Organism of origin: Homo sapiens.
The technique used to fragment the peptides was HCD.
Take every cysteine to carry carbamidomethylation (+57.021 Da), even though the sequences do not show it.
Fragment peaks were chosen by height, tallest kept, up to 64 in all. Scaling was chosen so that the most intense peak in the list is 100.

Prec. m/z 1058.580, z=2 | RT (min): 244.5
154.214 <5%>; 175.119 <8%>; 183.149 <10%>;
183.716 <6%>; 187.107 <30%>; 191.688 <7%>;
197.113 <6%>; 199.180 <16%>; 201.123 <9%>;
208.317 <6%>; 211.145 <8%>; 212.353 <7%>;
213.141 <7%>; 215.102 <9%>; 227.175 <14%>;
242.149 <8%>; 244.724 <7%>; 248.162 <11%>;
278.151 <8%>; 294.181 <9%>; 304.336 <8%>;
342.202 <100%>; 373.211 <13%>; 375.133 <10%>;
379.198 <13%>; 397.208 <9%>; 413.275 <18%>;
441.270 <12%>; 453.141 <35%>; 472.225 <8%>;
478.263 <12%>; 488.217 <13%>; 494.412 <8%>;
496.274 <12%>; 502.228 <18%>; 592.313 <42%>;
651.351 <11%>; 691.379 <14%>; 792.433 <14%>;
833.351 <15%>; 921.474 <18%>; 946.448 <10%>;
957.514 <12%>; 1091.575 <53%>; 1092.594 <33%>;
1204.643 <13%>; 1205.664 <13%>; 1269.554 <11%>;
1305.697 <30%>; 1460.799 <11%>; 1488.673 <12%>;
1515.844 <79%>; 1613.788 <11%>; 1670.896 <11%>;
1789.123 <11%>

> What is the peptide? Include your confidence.
LLDVCPLTLGIETVGGVMTK
Confidence: highly likely

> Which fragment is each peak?
248.162 [y2] | 379.198 [y3] | 478.263 [y4] | 592.313 [y6] | 691.379 [y7] | 792.433 [y8] | 921.474 [y9] | 1091.575 [y11] | 1204.643 [y12] | 1305.697 [y13] | 1515.844 [y15] | 227.175 [b2] | 342.202 [b3] | 441.270 [b4] | 199.180 [a2] | 413.275 [a4] | 183.149 [int. PL-CO] | 187.107 [int. DV-CO] | 201.123 [int. TV] | 211.145 [int. PL] | 215.102 [int. DV] | 375.133 [int. DVC] | 472.225 [int. CPLT] | 488.217 [int. LDVC]

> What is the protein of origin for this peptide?
Endoplasmic reticulum chaperone BiP (HSPA5, P11021), residues 416 to 435.

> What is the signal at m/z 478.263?
Assignment for m/z 478.263: y4, i.e. the last 4 residues (VMTK), charge 1+.

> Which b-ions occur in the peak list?
b2, b3 and b4.